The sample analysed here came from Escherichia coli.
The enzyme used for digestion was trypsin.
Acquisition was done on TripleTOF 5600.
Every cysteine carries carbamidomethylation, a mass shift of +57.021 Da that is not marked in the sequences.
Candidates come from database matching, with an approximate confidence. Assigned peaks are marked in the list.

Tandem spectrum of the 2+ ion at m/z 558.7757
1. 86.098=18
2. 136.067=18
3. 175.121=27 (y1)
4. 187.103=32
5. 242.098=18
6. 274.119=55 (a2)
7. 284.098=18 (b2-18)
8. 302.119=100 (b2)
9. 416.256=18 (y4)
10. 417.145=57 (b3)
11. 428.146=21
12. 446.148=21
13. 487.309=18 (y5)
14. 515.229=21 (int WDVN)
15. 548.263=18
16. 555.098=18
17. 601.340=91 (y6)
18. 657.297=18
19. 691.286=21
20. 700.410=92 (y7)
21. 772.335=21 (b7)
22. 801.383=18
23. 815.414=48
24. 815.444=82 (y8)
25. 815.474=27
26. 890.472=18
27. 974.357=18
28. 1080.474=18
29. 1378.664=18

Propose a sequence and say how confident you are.
DWDVNAAAVR
Confidence: very strong, 99%
Alternatives: -